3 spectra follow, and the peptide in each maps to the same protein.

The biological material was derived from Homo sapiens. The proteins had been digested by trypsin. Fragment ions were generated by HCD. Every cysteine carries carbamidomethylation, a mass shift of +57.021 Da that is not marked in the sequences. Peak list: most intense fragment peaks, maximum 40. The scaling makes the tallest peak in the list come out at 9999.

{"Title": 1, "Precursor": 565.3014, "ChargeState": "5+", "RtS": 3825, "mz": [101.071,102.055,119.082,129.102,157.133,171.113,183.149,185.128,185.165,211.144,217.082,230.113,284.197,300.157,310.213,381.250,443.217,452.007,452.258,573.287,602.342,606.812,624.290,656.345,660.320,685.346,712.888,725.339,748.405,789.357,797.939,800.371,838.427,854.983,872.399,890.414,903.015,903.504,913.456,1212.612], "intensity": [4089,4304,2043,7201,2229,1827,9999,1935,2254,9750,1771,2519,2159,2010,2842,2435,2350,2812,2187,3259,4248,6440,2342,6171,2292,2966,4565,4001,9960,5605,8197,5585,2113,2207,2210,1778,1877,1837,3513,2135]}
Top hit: KVSEESETQPLVALVGNKIDLEHMR (99%)
Interpreted peaks: {"101.071": "Q immonium", "102.055": "E immonium", "157.133": "int. AL-CO", "171.113": "int. VA", "185.128": "int. AL", "211.144": "b(2)-NH3", "217.082": "int. SE", "230.113": "int. TQ", "284.197": "int. LVA", "310.213": "int. PLV", "381.250": "int. PLVA", "443.217": "y(3)", "573.287": "b(5)", "602.342": "y(16)+++", "606.812": "y(10)++", "656.345": "y(11)++", "660.320": "b(6)", "685.346": "y(5)", "712.888": "y(12)++", "748.405": "y(13)++", "789.357": "b(7)", "797.939": "y(14)++", "800.371": "y(6)", "872.399": "b(8)-H2O", "890.414": "b(8)", "903.015": "y(16)++", "913.456": "y(7)", "1212.612": "y(10)"}

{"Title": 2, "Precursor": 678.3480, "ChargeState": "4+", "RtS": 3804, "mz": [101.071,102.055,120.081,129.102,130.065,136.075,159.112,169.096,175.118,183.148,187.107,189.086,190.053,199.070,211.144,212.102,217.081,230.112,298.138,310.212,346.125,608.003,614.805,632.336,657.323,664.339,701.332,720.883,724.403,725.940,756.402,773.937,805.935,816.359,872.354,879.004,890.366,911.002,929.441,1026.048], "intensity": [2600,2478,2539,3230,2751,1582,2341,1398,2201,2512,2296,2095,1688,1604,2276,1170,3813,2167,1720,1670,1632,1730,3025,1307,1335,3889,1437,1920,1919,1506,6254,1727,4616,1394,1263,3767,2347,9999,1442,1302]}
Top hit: VSEESETQPLVALVGNKIDLEHM[+15.9949]R (99%)
Interpreted peaks: {"101.071": "Q immonium", "102.055": "E immonium", "159.112": "a(2)", "169.096": "b(2)-H2O", "175.118": "y(1)", "183.148": "int. PL-CO", "187.107": "b(2)", "189.086": "int. SE-CO", "199.070": "int. SE-H2O", "211.144": "int. PL", "217.081": "int. SE", "230.112": "y(3)++", "298.138": "b(3)-H2O", "310.212": "int. PLV", "346.125": "int. SEE", "614.805": "y(10)++", "664.339": "y(11)++", "701.332": "y(5)", "720.883": "y(12)++", "724.403": "y(13)-CH4SO++", "756.402": "y(13)++", "773.937": "y(14)-CH4SO++", "805.935": "y(14)++", "816.359": "y(6)", "872.354": "b(8)-H2O", "879.004": "y(16)-CH4SO++", "890.366": "b(8)", "911.002": "y(16)++", "929.441": "y(7)"}

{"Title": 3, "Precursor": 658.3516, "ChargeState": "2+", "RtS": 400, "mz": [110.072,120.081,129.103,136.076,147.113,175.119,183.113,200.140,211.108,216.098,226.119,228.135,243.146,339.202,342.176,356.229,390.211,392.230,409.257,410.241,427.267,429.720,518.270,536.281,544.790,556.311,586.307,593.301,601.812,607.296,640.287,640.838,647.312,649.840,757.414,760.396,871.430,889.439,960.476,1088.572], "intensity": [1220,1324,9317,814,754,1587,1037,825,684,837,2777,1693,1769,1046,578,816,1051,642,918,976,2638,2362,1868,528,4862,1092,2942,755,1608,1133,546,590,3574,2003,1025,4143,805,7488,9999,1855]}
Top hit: LNKAEIEQSQR (99%)
Interpreted peaks: {"175.119": "y(1)", "200.140": "a(2)", "211.108": "b(2)-NH3", "216.098": "int. QS", "228.135": "b(2)", "243.146": "int. NK", "339.202": "b(3)-NH3", "356.229": "b(3)", "390.211": "y(3)", "409.257": "b(4)-H2O", "410.241": "b(4)-NH3", "427.267": "b(4)", "518.270": "y(4)", "536.281": "y(9)-NH3++", "544.790": "y(9)++", "556.311": "b(5)", "593.301": "y(10)-NH3++", "601.812": "y(10)++", "647.312": "y(5)", "649.840": "precursor-NH3++", "760.396": "y(6)", "871.430": "y(7)-H2O", "889.439": "y(7)", "960.476": "y(8)", "1088.572": "y(9)"}

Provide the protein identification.
Ras-related protein Rab-28 (RAB28, P51157).

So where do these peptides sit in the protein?
KVSEESETQPLVALVGNKIDLEHMR (113-137), VSEESETQPLVALVGNKIDLEHMR (114-137), LNKAEIEQSQR (182-192).

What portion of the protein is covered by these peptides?
In residues: 36 of 221, or 16%.